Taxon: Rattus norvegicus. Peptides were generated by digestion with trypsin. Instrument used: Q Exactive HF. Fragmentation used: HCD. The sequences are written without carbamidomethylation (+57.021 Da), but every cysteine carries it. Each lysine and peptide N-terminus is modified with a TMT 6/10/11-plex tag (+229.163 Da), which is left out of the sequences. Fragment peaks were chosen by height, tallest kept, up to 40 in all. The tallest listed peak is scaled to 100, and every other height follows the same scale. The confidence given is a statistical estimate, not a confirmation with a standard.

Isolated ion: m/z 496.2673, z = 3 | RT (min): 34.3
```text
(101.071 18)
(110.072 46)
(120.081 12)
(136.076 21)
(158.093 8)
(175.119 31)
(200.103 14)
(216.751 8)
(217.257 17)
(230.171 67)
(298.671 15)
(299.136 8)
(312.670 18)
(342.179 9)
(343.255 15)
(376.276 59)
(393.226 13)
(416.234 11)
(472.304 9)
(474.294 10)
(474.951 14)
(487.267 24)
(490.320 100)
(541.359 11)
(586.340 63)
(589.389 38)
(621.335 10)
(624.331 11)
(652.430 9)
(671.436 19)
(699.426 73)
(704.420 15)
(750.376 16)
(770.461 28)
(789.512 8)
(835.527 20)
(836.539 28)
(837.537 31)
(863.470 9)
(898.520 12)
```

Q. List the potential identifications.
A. GEAHLELN[+0.9840]AFR, near certain

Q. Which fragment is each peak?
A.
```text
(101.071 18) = ?
(110.072 46) = immonium H
(120.081 12) = immonium F
(136.076 21) = ?
(158.093 8) = y1-NH3
(175.119 31) = y1
(200.103 14) = ?
(216.751 8) = ?
(217.257 17) = ?
(230.171 67) = whole tag
(298.671 15) = ?
(299.136 8) = ?
(312.670 18) = b4^2+
(342.179 9) = ?
(343.255 15) = ?
(376.276 59) = ?
(393.226 13) = y3
(416.234 11) = b2
(472.304 9) = ?
(474.294 10) = ?
(474.951 14) = ?
(487.267 24) = b3
(490.320 100) = ?
(541.359 11) = ?
(586.340 63) = ?
(589.389 38) = ?
(621.335 10) = y5
(624.331 11) = b4
(652.430 9) = ?
(671.436 19) = ?
(699.426 73) = ?
(704.420 15) = ?
(750.376 16) = y6
(770.461 28) = ?
(789.512 8) = ?
(835.527 20) = ?
(836.539 28) = ?
(837.537 31) = ?
(863.470 9) = y7
(898.520 12) = ?
```

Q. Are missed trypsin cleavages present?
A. None were missed.

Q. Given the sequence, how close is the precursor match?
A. We calculate m/z 496.2666, so the error is +1.5 ppm.

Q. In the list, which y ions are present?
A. y1, y3, y5, y6 and y7.